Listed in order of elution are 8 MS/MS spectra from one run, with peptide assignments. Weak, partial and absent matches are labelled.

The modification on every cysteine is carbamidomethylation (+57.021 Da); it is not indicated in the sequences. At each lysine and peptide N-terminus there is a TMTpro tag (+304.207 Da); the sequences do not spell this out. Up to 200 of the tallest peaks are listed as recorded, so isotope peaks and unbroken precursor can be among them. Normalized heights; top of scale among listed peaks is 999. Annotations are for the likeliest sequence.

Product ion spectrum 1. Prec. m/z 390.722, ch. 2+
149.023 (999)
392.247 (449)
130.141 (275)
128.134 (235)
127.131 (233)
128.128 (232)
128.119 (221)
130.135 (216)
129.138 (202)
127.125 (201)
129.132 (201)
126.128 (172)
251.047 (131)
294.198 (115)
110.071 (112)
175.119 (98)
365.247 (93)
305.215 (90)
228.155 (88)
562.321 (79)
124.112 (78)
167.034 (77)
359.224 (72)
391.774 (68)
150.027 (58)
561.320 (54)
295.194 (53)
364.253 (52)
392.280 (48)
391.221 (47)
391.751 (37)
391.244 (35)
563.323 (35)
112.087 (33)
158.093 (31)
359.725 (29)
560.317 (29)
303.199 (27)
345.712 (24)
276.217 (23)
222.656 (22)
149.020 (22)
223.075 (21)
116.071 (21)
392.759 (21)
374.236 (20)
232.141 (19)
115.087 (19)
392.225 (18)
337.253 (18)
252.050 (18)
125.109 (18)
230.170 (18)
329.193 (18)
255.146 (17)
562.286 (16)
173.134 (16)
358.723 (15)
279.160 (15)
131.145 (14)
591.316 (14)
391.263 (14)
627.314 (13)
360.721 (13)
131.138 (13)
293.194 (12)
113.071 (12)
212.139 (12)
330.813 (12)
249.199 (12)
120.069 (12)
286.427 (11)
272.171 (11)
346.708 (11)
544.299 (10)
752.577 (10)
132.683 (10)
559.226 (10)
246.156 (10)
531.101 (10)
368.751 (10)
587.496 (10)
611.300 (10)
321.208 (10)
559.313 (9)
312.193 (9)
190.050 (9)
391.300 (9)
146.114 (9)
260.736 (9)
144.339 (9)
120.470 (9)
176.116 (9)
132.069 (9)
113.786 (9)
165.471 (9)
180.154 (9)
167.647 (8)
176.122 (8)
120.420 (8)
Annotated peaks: no assignments
Matches: unknown
Neutral mass: 779.429 Da

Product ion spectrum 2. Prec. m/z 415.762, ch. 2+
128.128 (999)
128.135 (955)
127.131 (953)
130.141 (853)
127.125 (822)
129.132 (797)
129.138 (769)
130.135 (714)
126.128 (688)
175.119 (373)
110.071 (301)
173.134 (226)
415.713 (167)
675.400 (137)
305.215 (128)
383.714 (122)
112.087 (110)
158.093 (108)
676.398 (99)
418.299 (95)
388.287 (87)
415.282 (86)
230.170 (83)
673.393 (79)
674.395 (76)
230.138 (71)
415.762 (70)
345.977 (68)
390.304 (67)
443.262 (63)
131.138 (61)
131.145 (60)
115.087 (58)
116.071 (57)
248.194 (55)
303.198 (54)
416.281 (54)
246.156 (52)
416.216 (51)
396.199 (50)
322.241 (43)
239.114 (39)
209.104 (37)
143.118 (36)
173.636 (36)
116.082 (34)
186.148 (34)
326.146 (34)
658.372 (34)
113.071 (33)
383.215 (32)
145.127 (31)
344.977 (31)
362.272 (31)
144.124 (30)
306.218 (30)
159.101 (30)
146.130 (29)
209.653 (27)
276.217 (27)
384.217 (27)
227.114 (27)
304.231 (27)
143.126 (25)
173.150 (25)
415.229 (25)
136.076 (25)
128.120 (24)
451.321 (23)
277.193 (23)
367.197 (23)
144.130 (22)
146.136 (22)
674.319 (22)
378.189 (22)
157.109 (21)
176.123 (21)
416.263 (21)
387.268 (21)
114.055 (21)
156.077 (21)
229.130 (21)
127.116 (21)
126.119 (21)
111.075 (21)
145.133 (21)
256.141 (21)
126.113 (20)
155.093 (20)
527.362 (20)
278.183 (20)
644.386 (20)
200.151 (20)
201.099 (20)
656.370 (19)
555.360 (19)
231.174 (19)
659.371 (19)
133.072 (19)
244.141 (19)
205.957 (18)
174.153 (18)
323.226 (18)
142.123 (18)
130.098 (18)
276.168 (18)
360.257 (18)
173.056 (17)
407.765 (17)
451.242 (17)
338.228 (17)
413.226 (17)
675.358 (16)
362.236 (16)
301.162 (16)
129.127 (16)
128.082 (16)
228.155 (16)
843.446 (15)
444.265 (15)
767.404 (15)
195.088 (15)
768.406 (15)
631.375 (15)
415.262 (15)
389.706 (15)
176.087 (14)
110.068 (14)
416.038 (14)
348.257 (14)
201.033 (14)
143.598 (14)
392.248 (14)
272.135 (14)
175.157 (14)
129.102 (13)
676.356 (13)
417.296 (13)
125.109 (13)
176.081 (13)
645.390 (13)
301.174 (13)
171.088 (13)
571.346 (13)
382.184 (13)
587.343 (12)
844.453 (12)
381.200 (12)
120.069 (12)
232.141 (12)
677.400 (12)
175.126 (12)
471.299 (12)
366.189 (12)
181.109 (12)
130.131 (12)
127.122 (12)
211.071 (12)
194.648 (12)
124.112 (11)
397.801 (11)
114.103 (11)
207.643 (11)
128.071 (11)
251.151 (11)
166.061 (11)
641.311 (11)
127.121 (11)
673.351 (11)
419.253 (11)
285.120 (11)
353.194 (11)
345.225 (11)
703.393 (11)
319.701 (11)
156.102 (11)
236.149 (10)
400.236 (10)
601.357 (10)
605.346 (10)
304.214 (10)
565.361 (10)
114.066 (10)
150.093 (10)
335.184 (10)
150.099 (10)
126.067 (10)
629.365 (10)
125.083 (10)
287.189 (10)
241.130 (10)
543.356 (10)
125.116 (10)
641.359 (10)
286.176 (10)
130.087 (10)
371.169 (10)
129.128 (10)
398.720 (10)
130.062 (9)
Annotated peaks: no assignments
Matches: no reliable match
Neutral mass: 829.509 Da

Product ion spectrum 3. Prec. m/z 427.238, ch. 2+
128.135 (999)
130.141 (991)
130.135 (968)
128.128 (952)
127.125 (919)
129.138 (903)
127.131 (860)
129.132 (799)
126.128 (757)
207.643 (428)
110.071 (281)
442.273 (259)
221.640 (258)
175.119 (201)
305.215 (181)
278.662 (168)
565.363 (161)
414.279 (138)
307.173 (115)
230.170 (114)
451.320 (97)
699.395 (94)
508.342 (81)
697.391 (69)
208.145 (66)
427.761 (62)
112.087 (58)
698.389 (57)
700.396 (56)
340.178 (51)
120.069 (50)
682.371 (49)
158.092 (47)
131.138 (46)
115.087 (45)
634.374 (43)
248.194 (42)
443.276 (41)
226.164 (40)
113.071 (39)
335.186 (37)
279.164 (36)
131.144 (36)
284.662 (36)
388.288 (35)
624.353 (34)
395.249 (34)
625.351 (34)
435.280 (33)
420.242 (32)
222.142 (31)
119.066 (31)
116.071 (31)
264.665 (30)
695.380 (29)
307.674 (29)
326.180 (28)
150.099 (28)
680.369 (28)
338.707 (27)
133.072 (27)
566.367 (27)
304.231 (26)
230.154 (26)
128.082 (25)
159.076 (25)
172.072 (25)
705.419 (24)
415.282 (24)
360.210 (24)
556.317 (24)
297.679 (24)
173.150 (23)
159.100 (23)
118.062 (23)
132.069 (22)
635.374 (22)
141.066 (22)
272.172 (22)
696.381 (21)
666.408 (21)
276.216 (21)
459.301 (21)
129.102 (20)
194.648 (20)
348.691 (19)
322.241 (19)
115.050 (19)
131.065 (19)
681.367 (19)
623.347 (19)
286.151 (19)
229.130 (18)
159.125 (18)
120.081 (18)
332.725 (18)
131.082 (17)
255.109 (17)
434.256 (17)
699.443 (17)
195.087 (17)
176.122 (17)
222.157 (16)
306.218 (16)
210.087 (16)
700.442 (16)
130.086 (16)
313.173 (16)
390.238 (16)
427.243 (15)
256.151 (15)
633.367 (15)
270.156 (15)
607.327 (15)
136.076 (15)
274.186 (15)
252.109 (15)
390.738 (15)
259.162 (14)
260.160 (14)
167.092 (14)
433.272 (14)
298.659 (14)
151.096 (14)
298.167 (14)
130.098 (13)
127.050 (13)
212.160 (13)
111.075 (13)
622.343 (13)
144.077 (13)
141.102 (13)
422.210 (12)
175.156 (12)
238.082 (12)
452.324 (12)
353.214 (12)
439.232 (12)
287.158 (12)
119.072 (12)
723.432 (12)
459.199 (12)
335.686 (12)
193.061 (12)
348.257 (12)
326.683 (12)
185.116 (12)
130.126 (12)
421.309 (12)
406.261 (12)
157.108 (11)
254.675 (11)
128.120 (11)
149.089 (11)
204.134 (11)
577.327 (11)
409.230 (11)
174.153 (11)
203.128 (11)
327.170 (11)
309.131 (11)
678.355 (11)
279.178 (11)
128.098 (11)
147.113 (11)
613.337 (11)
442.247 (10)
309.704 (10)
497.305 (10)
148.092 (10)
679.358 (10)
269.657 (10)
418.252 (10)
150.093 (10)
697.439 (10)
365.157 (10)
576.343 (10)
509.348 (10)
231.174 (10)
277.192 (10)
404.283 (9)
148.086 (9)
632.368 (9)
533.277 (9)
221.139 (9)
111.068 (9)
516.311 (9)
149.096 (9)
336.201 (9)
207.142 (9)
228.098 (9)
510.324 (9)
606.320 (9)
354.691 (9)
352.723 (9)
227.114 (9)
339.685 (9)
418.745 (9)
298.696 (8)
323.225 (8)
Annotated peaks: no assignments
Matches: not identified
Neutral mass: 852.461 Da

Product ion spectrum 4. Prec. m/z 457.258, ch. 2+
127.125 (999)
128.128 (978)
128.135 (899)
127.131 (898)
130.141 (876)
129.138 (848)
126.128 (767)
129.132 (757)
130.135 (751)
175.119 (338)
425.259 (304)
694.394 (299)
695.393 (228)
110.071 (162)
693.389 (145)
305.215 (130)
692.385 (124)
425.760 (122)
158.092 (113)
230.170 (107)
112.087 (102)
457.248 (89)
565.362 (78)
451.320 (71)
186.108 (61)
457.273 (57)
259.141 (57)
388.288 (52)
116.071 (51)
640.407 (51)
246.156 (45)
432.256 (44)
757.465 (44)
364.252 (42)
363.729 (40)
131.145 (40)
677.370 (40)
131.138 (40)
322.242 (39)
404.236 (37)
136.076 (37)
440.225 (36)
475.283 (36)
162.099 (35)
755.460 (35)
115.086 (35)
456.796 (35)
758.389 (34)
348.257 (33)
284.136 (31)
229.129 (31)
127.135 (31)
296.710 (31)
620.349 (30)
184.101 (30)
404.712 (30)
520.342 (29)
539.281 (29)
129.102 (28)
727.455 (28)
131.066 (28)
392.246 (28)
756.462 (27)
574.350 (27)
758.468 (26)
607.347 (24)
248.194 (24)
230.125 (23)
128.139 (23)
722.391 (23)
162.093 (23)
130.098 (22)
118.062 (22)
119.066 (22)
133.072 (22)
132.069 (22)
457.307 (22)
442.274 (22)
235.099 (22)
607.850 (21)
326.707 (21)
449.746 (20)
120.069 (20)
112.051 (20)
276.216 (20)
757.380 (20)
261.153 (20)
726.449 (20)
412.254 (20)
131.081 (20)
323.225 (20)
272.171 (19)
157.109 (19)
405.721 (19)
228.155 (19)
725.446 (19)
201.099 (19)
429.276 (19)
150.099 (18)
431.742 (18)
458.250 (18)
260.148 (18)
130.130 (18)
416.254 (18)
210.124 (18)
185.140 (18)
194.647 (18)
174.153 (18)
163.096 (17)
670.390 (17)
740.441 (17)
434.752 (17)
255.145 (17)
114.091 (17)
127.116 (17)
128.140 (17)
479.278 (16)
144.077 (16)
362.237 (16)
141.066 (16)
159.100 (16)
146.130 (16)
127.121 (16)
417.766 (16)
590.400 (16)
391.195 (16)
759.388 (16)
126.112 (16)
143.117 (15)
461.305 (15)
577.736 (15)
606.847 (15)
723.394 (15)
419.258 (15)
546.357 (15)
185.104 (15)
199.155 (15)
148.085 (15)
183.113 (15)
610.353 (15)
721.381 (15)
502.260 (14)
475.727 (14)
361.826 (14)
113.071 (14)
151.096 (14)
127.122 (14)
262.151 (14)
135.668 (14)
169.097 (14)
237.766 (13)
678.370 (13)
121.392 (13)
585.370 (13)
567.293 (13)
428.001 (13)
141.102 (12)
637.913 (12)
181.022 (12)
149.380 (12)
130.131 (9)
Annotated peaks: no assignments
Matches: none found
Neutral mass: 912.501 Da

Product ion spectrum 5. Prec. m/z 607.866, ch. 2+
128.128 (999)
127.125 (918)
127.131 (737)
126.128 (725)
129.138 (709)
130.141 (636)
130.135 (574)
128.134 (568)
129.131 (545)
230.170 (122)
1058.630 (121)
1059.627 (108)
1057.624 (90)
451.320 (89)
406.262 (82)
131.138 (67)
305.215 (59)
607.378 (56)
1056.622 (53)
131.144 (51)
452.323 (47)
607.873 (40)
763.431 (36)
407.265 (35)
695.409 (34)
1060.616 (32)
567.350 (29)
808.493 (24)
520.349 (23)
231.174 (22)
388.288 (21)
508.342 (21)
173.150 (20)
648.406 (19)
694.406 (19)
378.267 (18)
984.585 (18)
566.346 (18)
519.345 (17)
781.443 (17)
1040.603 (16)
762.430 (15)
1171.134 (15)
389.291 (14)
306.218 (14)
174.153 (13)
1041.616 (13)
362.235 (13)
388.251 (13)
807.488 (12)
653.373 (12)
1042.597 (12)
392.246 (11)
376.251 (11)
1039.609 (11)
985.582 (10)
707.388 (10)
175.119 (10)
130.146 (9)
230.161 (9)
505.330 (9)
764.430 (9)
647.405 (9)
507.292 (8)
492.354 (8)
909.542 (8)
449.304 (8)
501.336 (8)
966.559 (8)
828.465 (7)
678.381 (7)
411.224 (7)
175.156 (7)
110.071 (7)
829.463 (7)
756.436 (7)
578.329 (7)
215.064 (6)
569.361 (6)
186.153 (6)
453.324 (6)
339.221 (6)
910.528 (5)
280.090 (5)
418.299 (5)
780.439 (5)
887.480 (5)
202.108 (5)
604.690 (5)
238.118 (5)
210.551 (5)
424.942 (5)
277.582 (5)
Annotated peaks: no assignments
Matches: none found
Neutral mass: 1213.717 Da

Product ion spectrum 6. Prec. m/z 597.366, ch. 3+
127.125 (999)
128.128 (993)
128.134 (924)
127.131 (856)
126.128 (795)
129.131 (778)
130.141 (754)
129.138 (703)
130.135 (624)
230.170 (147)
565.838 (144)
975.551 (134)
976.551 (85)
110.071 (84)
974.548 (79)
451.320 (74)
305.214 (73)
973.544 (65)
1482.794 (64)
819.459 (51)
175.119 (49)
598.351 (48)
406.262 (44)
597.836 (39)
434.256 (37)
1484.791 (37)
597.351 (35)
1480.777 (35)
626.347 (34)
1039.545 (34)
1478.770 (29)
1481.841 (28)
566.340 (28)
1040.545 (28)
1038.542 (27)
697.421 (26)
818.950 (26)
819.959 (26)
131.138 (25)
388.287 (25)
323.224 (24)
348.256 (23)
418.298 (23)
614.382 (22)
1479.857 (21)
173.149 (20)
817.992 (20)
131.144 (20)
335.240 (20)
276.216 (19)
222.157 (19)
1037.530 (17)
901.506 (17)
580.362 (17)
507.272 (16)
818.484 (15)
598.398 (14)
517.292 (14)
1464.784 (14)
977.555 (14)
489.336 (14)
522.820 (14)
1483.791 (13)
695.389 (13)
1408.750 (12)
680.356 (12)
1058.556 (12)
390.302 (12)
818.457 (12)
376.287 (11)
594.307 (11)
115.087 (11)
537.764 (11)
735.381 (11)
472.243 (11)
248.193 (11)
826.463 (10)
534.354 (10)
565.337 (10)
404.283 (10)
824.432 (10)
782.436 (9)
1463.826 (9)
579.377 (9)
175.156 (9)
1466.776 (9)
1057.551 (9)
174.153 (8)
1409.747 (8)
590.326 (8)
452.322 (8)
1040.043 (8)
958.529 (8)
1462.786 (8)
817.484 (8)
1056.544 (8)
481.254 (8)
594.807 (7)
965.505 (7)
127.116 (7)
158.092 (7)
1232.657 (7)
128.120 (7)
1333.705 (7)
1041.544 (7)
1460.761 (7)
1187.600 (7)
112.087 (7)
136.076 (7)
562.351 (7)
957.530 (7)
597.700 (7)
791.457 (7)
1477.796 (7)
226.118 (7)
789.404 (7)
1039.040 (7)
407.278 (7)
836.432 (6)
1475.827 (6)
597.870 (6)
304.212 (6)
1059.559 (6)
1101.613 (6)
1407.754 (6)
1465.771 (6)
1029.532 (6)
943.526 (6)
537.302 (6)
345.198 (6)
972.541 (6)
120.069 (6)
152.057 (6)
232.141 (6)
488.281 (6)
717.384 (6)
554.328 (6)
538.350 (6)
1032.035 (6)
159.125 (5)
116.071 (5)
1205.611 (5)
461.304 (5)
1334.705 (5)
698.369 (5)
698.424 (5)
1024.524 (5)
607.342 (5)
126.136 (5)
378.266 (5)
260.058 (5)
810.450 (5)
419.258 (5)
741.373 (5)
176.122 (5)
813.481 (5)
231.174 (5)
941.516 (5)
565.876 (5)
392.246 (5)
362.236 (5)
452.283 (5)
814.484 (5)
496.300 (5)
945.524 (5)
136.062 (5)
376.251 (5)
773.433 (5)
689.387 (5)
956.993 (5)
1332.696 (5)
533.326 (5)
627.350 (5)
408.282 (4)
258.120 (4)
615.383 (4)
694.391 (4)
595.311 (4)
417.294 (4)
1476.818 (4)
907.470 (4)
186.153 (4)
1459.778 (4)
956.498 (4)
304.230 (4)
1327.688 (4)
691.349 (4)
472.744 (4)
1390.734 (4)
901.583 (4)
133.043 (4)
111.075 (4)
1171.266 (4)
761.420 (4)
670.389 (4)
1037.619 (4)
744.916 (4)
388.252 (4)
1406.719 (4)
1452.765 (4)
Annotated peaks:
* 451.320 = y1
* 392.246 = b1
* 507.272 = b2
* 735.381 = b4
* 836.432 = b5
* 907.470 = b6
* 670.389 = b7(2+)
* 717.384 = b4-H2O
* 305.214 = cleaved tag
* 126.128 = reporter
* 126.136 = reporter
* 127.125 = reporter
* 127.131 = reporter
* 128.128 = reporter
* 128.134 = reporter
* 129.131 = reporter
* 129.138 = reporter
* 130.135 = reporter
* 130.141 = reporter
* 131.138 = reporter
* 131.144 = reporter
* 452.322 = y1+i
Matches:
1) SDVETAKK (0.40)
Neutral mass: 1789.076 Da

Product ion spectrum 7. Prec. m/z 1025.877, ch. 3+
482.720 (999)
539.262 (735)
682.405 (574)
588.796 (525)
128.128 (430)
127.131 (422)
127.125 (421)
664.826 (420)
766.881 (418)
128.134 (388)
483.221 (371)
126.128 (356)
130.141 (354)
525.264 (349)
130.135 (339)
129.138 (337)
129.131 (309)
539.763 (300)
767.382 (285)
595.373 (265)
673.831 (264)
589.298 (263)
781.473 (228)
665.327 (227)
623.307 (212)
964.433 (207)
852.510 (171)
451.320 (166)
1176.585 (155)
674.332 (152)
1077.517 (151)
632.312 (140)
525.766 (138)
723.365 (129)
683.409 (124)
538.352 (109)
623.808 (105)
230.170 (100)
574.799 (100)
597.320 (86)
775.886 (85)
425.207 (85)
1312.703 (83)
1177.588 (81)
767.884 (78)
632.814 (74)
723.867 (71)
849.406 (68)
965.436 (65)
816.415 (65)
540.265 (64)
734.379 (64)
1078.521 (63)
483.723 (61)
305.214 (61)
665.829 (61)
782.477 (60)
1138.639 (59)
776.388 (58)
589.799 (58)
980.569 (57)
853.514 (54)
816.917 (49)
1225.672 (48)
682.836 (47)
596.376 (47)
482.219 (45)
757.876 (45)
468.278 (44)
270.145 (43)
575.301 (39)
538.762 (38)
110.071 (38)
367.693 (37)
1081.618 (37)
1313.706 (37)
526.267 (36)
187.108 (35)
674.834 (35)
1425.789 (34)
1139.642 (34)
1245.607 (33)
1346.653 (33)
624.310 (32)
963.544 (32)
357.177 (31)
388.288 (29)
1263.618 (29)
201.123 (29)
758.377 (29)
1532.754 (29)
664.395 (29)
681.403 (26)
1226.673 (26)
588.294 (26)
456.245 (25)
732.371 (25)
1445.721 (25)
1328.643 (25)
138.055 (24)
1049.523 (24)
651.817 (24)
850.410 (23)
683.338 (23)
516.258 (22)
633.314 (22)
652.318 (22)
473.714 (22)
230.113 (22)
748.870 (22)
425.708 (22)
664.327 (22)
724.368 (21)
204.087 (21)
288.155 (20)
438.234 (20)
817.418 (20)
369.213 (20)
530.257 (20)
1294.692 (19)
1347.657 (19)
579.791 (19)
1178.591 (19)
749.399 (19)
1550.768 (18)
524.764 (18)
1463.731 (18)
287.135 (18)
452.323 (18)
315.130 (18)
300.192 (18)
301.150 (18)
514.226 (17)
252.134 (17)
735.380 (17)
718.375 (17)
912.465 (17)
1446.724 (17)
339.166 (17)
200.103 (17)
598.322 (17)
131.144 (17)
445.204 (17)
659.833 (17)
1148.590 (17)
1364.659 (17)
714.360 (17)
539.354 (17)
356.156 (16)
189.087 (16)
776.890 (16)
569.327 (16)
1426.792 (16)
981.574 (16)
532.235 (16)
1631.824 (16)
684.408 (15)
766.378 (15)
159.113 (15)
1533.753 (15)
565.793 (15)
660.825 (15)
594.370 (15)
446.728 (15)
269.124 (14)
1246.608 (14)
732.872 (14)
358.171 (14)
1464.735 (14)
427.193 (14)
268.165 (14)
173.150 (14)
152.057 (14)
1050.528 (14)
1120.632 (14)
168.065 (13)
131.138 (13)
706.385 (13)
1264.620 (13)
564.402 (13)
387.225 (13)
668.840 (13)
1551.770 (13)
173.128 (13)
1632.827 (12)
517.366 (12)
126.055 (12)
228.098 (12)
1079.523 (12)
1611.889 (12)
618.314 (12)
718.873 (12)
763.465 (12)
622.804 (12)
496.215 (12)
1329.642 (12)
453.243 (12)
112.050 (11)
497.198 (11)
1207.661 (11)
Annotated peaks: no assignments
Matches: no peptide assigned
Neutral mass: 3074.609 Da

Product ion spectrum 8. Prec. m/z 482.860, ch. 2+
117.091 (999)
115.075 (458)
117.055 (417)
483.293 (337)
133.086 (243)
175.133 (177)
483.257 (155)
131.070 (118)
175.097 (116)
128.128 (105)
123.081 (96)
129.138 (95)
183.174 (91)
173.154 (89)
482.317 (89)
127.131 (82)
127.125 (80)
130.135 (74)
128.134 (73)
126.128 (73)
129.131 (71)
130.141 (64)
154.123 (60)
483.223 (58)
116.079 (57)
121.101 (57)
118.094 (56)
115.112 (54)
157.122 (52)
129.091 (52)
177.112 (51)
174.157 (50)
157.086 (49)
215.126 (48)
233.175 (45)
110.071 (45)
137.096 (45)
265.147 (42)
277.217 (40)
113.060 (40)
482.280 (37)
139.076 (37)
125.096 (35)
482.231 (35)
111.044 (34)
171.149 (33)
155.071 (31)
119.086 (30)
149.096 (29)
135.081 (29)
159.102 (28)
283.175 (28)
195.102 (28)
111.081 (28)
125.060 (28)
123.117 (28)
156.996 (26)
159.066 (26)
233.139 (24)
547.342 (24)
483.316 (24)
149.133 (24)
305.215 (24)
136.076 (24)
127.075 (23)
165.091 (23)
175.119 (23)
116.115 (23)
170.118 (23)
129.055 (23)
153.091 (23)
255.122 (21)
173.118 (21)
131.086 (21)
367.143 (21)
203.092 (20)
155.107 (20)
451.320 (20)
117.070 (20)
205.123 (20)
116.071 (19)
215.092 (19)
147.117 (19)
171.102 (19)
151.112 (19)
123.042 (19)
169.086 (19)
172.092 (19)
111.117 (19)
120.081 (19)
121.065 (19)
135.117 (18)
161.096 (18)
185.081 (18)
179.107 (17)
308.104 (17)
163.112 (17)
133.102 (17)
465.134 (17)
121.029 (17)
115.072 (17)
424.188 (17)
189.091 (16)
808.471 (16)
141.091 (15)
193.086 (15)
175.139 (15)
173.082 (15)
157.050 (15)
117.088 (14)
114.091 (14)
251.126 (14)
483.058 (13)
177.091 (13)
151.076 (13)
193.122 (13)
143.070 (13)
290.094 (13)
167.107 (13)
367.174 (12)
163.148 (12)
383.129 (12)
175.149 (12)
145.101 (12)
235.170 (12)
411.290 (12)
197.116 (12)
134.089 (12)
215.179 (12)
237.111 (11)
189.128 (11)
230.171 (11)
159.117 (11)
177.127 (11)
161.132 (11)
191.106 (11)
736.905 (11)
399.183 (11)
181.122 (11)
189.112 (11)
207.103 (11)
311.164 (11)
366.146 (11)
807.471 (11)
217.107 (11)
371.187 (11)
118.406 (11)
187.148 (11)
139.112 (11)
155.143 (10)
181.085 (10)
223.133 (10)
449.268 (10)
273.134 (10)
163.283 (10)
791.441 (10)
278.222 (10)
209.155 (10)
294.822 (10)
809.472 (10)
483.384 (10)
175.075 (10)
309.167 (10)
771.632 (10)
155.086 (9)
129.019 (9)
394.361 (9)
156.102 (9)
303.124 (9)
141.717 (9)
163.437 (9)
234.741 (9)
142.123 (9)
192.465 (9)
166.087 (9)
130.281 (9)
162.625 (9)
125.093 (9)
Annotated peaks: no assignments
Matches: no reliable match
Neutral mass: 963.705 Da

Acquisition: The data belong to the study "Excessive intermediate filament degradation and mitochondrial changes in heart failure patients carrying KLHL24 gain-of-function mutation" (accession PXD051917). Sample from Homo sapiens. Digestion was done with trypsin. MS2 spectra: HCD, acquired on Orbitrap Exploris 480.